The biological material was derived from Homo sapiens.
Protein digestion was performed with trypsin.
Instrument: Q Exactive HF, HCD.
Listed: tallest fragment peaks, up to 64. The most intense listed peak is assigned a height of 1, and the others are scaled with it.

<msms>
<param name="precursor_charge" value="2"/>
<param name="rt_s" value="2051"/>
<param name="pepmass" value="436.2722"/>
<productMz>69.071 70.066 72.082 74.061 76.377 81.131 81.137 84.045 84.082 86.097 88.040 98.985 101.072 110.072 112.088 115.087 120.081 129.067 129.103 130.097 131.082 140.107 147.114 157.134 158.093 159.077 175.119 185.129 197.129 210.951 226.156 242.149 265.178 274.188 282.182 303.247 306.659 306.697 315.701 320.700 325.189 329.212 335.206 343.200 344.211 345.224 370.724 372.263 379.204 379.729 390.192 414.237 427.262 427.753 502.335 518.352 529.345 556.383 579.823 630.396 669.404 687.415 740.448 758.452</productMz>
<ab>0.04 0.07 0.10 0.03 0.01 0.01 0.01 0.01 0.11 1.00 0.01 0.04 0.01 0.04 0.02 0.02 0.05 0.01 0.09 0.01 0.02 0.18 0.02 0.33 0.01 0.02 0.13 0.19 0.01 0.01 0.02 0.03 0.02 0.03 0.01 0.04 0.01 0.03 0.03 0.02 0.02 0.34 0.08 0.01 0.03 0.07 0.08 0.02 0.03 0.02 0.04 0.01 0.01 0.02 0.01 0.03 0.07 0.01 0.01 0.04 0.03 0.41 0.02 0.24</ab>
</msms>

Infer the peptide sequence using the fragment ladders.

Precursor neutral mass is 870.530 Da (m/z 436.2722, charge state 2+).

y ladder from the C-terminus, baseline water + proton = 19.018:
y1 175.119: +156.101 = R
y2 274.188: +99.069 = V
y3 345.224: +71.036 = A
y 529.345: +184.121 = a gap that may be A + L/I (this step gives no order)
y 630.396: +101.051 = T
y 687.415: +57.019 = G
y 758.452: +71.037 = A
Gap from the last y ion to MH+: 113.09 = L/I

The b series is read from the N-terminus and starts from a proton (1.007):
b2 185.129: +184.122 = a gap that may be A + L/I (this step gives no order)
b3 242.149: +57.020 = G
b4 343.200: +101.051 = T

Result: LAGT<gap 184.121>AVR, incomplete where a mass is shown. L = Leu or Ile.

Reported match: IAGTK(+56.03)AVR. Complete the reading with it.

The gap of 184.121 is K(+56.03), calculated 184.121.
The peptide's calculated mass is 870.529 Da.

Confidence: 90%
Annotation: 72.082 = immonium V | 74.061 = immonium T | 86.097 = immonium L/I | 101.072 = int(AG-28) | 112.088 = immonium R-17 | 129.067 = int(AG) | 131.082 = int(GT-28) | 157.134 = a2 | 158.093 = y1-17 | 159.077 = int(GT) | 175.119 = y1 | 185.129 = b2 | 242.149 = b3 | 265.178 = y4(2+) | 274.188 = y2 | 306.697 = y5-18(2+) | 315.701 = y5(2+) | 325.189 = b4-18 | 335.206 = y6-18(2+) | 343.200 = b4 | 344.211 = y6(2+) | 345.224 = y3 | 370.724 = y7-18(2+) | 379.729 = y7(2+) | 414.237 = int(AGTK(+56.03)) | 427.262 = p-18(2+) | 529.345 = y4 | 630.396 = y5 | 669.404 = y6-18 | 687.415 = y6 | 740.448 = y7-18 | 758.452 = y7